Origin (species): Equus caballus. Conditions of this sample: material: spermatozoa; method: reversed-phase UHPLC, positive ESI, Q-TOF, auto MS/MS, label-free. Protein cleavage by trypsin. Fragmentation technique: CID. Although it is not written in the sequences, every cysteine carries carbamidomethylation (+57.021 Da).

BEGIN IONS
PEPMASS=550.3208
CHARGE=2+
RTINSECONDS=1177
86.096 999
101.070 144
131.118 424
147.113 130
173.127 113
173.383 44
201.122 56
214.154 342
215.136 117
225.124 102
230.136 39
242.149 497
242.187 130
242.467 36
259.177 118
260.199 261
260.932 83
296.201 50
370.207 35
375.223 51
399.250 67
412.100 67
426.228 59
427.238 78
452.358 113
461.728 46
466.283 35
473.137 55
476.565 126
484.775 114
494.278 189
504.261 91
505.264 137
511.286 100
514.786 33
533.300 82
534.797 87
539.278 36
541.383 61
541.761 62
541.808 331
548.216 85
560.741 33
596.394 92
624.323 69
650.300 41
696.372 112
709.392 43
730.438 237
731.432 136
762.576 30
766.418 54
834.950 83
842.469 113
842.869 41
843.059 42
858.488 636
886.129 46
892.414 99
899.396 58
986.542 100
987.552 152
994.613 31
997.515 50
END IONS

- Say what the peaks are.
  147.113  y1
260.199  y2
375.223  y3
504.261  y4
730.438  y6
858.488  y7
986.542  y8
242.149  b2
370.207  b3
242.187  y2-H2O
484.775  y8-H2O^2
225.124  b2-NH3
214.154  a2
541.808  parent-NH3^2
86.096  imm L/I
101.070  imm Q

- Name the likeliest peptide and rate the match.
  LQQLIEDLK, probability 99%

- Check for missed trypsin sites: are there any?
  Zero missed sites.

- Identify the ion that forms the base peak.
  That's imm L/I at m/z 86.096, in other words the immonium ion of leucine or isoleucine.